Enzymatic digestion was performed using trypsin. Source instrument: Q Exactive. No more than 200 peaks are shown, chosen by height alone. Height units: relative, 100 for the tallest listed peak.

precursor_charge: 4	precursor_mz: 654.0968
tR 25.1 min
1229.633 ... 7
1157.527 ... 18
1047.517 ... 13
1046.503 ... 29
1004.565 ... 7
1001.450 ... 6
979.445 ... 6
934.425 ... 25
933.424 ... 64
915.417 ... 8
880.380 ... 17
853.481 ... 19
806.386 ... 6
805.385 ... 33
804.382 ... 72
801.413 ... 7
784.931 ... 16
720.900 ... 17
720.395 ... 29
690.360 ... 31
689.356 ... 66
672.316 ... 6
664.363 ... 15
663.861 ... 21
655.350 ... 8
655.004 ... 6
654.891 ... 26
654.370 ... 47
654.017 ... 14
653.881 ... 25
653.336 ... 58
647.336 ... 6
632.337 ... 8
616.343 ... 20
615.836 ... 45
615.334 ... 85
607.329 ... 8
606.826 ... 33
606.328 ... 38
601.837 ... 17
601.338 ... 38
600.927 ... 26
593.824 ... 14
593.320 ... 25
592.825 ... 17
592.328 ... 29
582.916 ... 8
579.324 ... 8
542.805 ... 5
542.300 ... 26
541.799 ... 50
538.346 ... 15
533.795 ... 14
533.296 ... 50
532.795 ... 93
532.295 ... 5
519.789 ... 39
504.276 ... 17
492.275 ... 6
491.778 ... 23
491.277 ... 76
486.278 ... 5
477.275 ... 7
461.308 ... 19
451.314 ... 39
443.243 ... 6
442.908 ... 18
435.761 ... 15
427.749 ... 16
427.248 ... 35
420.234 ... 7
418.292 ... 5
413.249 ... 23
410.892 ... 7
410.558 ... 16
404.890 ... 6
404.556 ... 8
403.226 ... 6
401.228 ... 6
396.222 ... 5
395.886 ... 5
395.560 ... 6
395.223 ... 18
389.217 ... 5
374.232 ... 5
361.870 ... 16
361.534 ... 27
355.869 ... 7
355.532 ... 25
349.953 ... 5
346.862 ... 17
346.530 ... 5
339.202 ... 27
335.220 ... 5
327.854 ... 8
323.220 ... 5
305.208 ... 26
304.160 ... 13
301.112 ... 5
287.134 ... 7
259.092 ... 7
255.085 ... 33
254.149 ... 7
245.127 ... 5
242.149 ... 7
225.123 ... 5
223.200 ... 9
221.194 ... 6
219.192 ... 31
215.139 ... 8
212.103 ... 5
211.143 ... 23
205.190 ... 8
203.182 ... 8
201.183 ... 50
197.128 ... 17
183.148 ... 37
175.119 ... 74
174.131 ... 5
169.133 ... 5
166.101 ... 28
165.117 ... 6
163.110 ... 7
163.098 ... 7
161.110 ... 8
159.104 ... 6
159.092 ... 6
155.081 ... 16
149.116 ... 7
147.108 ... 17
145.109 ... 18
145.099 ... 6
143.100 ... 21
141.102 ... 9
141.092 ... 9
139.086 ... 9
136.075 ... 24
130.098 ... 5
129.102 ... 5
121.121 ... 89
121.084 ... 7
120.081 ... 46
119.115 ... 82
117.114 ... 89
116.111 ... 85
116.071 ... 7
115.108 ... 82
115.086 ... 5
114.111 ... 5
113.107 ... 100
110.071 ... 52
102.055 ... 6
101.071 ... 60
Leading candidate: [iTRAQ8plex]-RPASHQTFPLQLEN[Deamidated]GQTVER
Confidence in the match: 0.99
Modified residues: an iTRAQ 8-plex tag on the N-terminus and deamidation on N14
Formula: C106[13C]7H181N34[15N]O36
Monoisotopic mass: 2612.3614 Da
Share of listed intensity explained: 63%
Stretches of unproven order: P2-H5
Assignments:
y1 175.119
y2 304.160
y3 403.226
y4 504.276
y5 632.337
y6 689.356
y7 804.382
y8 933.424
y9 1046.503
b1 461.308
b5 853.481
b5 2+ 427.248
b6 2+ 491.277
b6 3+ 327.854
b7 2+ 541.799
b7 3+ 361.534
b8 2+ 615.334
b8 3+ 410.558
b9 2+ 663.861
b9 3+ 442.908
b10 2+ 720.395
y2-NH3 287.134
y6-NH3 672.316
y8-H2O 915.417
y10-NH3 1157.527
b7-H2O 2+ 532.795
b8-H2O 2+ 606.328
int(PL-CO) 183.148
int(PL) 211.143
int(LQ) 242.149
int(FP) 245.127
int(N[Deamidated]GQ) 301.112
int(PLQ) 339.202
Imm-Q 101.071
Imm-E 102.055
Imm-H 110.071
cleaved tag 305.208
reporter 113.107
reporter 114.111
reporter 115.108
reporter 116.111
reporter 117.114
reporter 119.115
reporter 121.121
b7 3+ iso1 361.870
b8 3+ iso1 410.892
b5 2+ iso1 427.749
b9 3+ iso1 443.243
b6 2+ iso1 491.778
b7-H2O 2+ iso1 533.296
b7-H2O 2+ iso2 533.795
b7 2+ iso1 542.300
b7 2+ iso2 542.805
b8-H2O 2+ iso1 606.826
b8-H2O 2+ iso2 607.329
b8 2+ iso1 615.836
b8 2+ iso2 616.343
b9 2+ iso1 664.363
y6 iso1 690.360
b10 2+ iso1 720.900
y7 iso1 805.385
y7 iso2 806.386
y8 iso1 934.425